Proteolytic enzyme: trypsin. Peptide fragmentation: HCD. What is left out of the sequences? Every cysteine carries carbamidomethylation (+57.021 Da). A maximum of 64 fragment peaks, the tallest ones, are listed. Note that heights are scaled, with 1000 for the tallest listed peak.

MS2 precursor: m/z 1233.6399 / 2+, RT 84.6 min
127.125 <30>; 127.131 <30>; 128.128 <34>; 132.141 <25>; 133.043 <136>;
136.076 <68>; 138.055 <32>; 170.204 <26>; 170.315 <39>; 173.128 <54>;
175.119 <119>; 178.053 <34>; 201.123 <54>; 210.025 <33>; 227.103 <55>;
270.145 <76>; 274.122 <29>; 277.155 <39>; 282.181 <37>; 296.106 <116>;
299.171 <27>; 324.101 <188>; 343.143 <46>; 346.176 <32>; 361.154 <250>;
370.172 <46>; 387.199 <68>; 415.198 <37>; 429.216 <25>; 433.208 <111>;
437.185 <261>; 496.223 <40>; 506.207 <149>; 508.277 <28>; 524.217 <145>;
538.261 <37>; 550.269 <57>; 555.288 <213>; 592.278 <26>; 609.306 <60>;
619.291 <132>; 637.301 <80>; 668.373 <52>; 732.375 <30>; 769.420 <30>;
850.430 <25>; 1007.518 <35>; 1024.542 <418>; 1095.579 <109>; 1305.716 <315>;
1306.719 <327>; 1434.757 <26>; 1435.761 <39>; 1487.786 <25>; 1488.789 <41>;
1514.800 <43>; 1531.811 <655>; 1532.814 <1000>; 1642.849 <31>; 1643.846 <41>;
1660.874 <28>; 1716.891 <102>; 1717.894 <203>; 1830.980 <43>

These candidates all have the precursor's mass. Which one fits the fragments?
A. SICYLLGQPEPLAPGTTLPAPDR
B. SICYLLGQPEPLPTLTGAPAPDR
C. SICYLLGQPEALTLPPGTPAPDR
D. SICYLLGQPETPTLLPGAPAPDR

The answer is A. Match counts for b and y ions: 15 for A, 12 for B, 11 for C and 11 for D.

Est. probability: 0.99
Matched peaks: 133.043 = Imm-C(cam); 136.076 = Imm-Y; 173.128 = a_2; 175.119 = y_1; 201.123 = b_2; 227.103 = int PE; 274.122 = int IC; 277.155 = int YL; 282.181 = int PLA; 296.106 = int CY-CO; 299.171 = int LGQ; 324.101 = int CY; 343.143 = b_3-H2O; 361.154 = b_3; 370.172 = y_3-NH3; 387.199 = y_3; 437.185 = int ICY; 496.223 = a_4; 506.207 = b_4-H2O; 508.277 = int PEPLA; 524.217 = b_4; 538.261 = y_5-NH3; 550.269 = int ICYL; 555.288 = y_5; 609.306 = a_5; 619.291 = b_5-H2O; 637.301 = b_5; 668.373 = y_6; 732.375 = b_6-H2O; 769.420 = y_7; 850.430 = y_17-NH3++; 1007.518 = y_10-NH3; 1024.542 = y_10; 1095.579 = y_11; 1305.716 = y_13; 1306.719 = y_13 M+1; 1434.757 = y_14; 1435.761 = y_14 M+1; 1531.811 = y_15; 1532.814 = y_15 M+1; 1642.849 = y_16-NH3; 1643.846 = y_16-NH3 M+1; 1716.891 = y_17; 1717.894 = y_17 M+1